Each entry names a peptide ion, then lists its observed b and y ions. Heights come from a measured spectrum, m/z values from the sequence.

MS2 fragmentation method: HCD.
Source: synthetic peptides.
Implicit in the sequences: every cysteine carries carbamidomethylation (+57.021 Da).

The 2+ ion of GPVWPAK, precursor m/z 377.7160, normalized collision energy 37
147.113 330 y1
155.081 629 b2
218.150 290 y2
254.150 60 b3
315.203 999 y3
349.205 10 y6^2
440.229 20 b4
501.282 160 y4
600.350 30 y5

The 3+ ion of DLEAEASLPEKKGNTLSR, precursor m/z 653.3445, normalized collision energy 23
229.118 500 b2
358.161 360 b3
388.225 20 y7^2
429.198 170 b4
452.272 70 y8^2
558.241 110 b5
565.320 350 y10^2
621.862 130 y11^2
629.278 70 b6
647.347 430 y6
656.343 20 b12^2
665.378 430 y12^2
684.854 10 b13^2
700.896 689 y13^2
716.310 20 b7
765.418 619 y14^2
775.442 10 y7
800.936 999 y15^2
829.394 10 b8
865.458 879 y16^2
1129.632 20 y10

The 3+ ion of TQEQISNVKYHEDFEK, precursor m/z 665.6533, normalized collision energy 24
147.113 20 y1
230.114 330 b2
359.156 60 b3
423.224 30 y3
487.215 40 b4
548.259 20 y8^2
600.299 20 b5
654.815 20 y10^2
667.293 10 y5
698.331 150 y11^2
754.873 140 y12^2
786.868 30 b13^2
804.352 20 y6
818.902 200 y13^2
883.423 999 y14^2
900.442 10 b8
924.924 20 b15^2
947.453 20 y15^2
967.416 30 y7

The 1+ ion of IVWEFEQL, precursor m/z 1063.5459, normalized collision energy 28
213.160 200 b2
260.160 360 y2
389.203 100 y3
399.239 450 b3
528.282 999 b4
536.271 200 y4
665.314 70 y5
675.350 430 b5
804.393 460 b6
851.393 240 y6
932.451 210 b7
950.462 10 y7

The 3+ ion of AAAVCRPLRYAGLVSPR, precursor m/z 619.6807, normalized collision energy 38
143.081 999 b2
175.119 917 y1
214.119 766 b3
272.172 329 y2
313.187 137 b4
350.211 96 y7^2
359.204 178 y3
458.272 246 y4
498.282 274 b9^2
614.862 712 y11^2
628.378 438 y6
643.843 192 b12^2
699.415 287 y7
700.385 588 b13^2
749.919 219 b14^2
772.928 96 y13^2
793.435 342 b15^2
862.478 452 y8

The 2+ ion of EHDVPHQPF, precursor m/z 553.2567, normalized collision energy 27
166.086 40 y1
263.139 999 y2
267.109 170 b2
358.162 30 b6^2
382.136 90 b3
391.198 40 y3
422.191 190 b7^2
470.717 30 b8^2
481.204 130 b4
488.735 80 y8^2
528.257 20 y4
625.309 190 y5
715.316 110 b6
724.378 40 y6
839.405 90 y7
843.374 280 b7